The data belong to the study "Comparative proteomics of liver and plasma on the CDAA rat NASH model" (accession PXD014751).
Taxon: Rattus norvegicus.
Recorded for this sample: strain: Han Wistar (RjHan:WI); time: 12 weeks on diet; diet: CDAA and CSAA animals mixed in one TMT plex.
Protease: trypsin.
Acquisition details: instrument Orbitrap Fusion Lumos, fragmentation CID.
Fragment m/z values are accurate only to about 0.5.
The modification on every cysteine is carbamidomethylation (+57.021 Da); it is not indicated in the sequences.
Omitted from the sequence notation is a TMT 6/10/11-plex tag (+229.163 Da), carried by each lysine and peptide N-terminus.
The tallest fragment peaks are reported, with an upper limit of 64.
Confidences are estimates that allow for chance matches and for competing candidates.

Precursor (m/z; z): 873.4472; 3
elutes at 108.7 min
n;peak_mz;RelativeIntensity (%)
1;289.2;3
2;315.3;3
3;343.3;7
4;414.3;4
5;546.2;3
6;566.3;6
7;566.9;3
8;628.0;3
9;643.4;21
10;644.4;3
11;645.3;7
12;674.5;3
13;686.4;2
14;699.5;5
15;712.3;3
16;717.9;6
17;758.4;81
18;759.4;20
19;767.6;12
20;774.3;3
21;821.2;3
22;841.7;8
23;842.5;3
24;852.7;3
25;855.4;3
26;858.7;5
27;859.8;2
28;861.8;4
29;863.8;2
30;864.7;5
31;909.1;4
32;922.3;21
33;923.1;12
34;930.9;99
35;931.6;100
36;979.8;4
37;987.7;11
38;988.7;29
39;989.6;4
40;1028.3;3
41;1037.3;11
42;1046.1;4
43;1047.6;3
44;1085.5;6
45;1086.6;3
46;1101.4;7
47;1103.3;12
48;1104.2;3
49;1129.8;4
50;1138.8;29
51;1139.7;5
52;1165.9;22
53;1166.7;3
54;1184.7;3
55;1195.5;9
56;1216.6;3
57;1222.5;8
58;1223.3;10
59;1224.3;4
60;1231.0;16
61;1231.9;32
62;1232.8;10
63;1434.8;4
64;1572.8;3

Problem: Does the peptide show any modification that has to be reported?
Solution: Nope.

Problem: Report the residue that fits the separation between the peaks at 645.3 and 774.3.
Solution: Measured gap 129.0 versus residue mass 129.0: a match to glutamate (E).

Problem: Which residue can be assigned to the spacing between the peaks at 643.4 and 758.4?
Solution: Measured gap 115.0 versus residue mass 115.0: a match to aspartate (D).

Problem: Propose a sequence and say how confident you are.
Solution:
1. IAGGDDPTEVSSEKEVQENR: 0.99

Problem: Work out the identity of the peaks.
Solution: {"930.9": "y14(2+)", "758.4": "b6", "1138.8": "y19(2+)", "988.7": "y15(2+)", "1165.9": "b18(2+)", "643.4": "b5", "759.4": "b6 isotope", "767.6": "y11(2+)", "1103.3": "y18(2+)", "987.7": "b15(2+)", "1037.3": "b16(2+)", "1222.5": "b19(2+)", "645.3": "y5", "343.3": "b1", "1085.5": "b9", "566.3": "y7(2+)", "717.9": "y10(2+)", "414.3": "b2", "1046.1": "y16(2+)", "1434.8": "y10", "289.2": "y2", "546.2": "y4", "315.3": "a1", "644.4": "b5 isotope", "855.4": "b7", "1086.6": "b9 isotope", "774.3": "y6", "674.5": "y9(2+)", "1184.7": "b10"}